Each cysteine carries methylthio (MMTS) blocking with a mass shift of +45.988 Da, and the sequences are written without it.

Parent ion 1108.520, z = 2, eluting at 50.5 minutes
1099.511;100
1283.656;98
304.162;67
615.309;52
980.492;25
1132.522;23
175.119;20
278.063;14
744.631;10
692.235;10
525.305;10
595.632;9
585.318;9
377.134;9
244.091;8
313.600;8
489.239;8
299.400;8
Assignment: QCVENAELPEGEKKPVDER
Estimated probability: 90%
Modifications: only the fixed ones | Chemical formula: C91H150N26O34S2 | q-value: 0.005 | Source protein: 26S proteasome non-ATPase regulatory subunit 1 (PSMD1, Q5F418) | Residues: 111-129 | Residues the ladder does not order: Q1-C2, E4-L8, P9-K14, P15-D17
Ions assigned: y1 (175.119); y2 (304.162); y5 (615.309); y11 (1283.656); b2 (278.063); b3 (377.134); prec-H2O++ (1099.511); int EN (244.091)

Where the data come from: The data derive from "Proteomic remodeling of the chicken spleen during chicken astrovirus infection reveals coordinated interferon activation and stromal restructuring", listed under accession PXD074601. The biological material was derived from Gallus gallus. The sample: strain: specific-pathogen-free White Leghorn; material: spleen; time: 4 days post-infection. Digestion of the proteins employed trypsin. Analysis was carried out on Q Exactive.